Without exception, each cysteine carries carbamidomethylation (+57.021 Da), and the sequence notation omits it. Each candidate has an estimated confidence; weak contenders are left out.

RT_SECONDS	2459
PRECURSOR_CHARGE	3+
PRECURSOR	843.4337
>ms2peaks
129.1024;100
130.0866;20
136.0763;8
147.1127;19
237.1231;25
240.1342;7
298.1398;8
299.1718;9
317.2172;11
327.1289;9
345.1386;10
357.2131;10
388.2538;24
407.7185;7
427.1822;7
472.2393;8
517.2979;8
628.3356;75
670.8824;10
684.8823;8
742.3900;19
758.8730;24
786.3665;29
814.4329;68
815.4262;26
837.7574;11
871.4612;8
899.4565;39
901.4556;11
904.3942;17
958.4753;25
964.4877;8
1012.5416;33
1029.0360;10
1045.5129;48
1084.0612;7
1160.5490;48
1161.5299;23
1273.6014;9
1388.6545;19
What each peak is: 129.1024 = y1-H2O+, 130.0866 = y1-NH3+, 147.1127 = y1+, 298.1398 = int(PAE), 299.1718 = int(GQI), 317.2172 = y3+, 327.1289 = b4-H2O+, 345.1386 = b4+, 357.2131 = int(IKD), 388.2538 = y4+, 407.7185 = y8++, 427.1822 = int(PAEE), 472.2393 = int(KDID), 517.2979 = y5+, 628.3356 = b12++, 684.8823 = b13++, 742.3900 = b14++, 758.8730 = y15++, 786.3665 = b8+, 814.4329 = y8+, 815.4262 = y16++, 837.7574 = precursor-NH3+++, 871.4612 = a9+, 899.4565 = b9+, 901.4556 = y9+, 958.4753 = y10+, 964.4877 = y19++, 1012.5416 = b10+, 1045.5129 = y11+, 1084.0612 = y21-NH3++, 1160.5490 = y12+, 1388.6545 = y14+
Interpretation: AGSEQKGQIIKDIDSGSPAEEAGLK
How sure: near certain, 99%
Alternative assignments: -
Modifications: none; Formula: C106H178N30O41; Mass error: +1.1 ppm; Intensity explained: 87%; Cleavages seen: 16 of 24; Protein: Na(+)/H(+) exchange regulatory cofactor NHE-RF3 (PDZK1, Q5T2W1); Protein positions: 259-283; Protein's organism: Homo sapiens; Neutral mass: 2527.279 Da; Order not fixed by the main ion series: A1-E4, Q5-K6, G7-Q8, P18-E20, G23-L24

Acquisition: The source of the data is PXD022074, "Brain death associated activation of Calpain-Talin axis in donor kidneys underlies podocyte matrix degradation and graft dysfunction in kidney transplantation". The sample comes from Homo sapiens. Proteins were digested with trypsin. Tandem mass spectra were obtained on Q Exactive HF.